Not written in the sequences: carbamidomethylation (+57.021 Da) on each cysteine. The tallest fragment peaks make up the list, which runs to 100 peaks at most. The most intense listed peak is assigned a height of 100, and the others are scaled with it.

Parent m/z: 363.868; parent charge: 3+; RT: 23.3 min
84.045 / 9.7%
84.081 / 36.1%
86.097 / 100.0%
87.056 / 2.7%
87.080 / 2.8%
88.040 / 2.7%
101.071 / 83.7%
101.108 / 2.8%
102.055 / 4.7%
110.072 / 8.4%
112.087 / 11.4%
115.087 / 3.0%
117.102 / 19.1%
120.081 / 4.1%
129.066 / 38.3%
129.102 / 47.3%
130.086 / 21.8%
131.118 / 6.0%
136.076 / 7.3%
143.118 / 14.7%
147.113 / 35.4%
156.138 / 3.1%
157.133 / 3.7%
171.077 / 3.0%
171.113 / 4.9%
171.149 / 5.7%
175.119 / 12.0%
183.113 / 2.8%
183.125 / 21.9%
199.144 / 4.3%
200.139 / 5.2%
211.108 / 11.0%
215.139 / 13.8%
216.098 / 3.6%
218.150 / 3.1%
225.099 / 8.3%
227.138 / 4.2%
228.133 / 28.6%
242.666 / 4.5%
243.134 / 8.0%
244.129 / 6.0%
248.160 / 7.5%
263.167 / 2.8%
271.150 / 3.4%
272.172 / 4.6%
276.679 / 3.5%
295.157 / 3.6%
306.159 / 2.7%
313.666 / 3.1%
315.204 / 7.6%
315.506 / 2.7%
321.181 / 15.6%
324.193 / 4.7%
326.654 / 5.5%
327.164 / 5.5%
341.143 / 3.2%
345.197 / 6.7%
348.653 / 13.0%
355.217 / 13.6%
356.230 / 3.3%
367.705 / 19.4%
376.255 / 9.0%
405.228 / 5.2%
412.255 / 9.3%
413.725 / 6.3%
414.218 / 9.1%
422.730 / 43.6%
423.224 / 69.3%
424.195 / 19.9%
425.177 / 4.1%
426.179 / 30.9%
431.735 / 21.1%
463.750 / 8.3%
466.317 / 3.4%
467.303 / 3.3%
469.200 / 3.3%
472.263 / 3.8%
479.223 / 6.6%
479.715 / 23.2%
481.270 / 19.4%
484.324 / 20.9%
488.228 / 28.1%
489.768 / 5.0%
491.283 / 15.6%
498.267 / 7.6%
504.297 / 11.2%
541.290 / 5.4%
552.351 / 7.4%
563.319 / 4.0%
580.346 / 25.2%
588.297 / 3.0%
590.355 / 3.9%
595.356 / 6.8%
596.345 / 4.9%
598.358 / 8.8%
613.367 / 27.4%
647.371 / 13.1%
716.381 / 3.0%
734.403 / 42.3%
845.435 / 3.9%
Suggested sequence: GAVQSGVDKTK, high
Mods: none | Molecular formula: C45H80N14O17 | Explained intensity: 47% | Cleavages seen: 9 of 10 | From protein: Perilipin-3 (PLIN3, O60664) | Precursor neutral mass: 1088.582 Da | Order not fixed by the main ion series: G1-A2
Ion assignments: {"y1": 147.113, "y2": 248.160, "y3": 376.255, "y4": 491.283, "y5": 590.355, "y6": 647.371, "y6++": 324.193, "y7": 734.403, "y7++": 367.705, "y8++": 431.735, "y9++": 481.270, "y9+++": 321.181, "b2": 129.066, "b3": 228.133, "y1-H2O": 129.102, "y1-NH3": 130.086, "y8-NH3": 845.435, "y8-H2O++": 422.730, "y8-NH3++": 423.224, "y9-H2O++": 472.263, "a2": 101.071, "a3": 200.139, "int. SGV": 244.129, "immonium Q-NH3": 84.045, "immonium K-NH3": 84.081, "immonium D": 88.040, "immonium K": 101.108}

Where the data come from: The sample material stems from Homo sapiens. Experimental condition: material: glioblastoma cell line cells. The spectra were recorded with HCD fragmentation.